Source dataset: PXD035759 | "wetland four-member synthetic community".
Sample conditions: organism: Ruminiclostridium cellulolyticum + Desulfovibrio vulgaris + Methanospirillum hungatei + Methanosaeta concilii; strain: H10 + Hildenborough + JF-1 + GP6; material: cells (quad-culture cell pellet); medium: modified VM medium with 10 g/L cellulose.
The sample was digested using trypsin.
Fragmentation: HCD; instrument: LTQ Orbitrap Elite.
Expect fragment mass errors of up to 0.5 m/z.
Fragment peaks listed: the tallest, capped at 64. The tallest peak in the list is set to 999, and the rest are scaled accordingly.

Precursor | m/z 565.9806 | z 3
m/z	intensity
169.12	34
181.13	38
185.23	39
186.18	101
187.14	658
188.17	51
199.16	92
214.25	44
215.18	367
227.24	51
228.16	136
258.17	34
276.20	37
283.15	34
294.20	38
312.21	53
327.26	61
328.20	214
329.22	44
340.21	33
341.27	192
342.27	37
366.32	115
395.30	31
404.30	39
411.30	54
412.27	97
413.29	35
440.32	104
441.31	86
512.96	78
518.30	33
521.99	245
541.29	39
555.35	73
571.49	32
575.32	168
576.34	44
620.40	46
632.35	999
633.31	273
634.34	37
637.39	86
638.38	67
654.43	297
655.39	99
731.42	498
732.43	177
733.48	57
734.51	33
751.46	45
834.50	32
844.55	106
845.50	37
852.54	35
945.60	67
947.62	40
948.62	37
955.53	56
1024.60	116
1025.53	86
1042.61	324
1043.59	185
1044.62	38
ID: DVLLNVPTIVGGNGAEK
Assignment confidence: confident, 99%
Mods: none
Chemical formula: C74H126N20O25
Calculated monoisotopic mass: 1694.9203 Da
Share of listed intensity explained: 74%
Backbone bonds with an ion: 12 of 16
Protein: L-lactate dehydrogenase (ldh, B8I4H1)
Precursor neutral mass: 1694.920 Da
Order not shown by the fragments: D1-V2, L4-N5, G14-A15, E16-K17
Peak annotations: 187.14 is a2 | 215.18 is b2 | 258.17 is y2-18 | 276.20 is y2 | 328.20 is b3 | 366.32 is y8^2 | 404.30 is y4 | 518.30 is y5 | 521.99 is y11^2 | 555.35 is b5 | 571.49 is y12^2 | 575.32 is y6 | 576.34 is y6 13C | 632.35 is y7 | 633.31 is y7 13C | 637.39 is b6-17 | 654.43 is b6 | 655.39 is b6 13C | 731.42 is y8 | 732.43 is y8 13C | 751.46 is b7 | 834.50 is b8-18 | 844.55 is y9 | 845.50 is y9 13C | 852.54 is b8 | 945.60 is y10 | 947.62 is b9-18 | 1024.60 is y11-18 | 1025.53 is y11-18 13C | 1042.61 is y11 | 1043.59 is y11 13C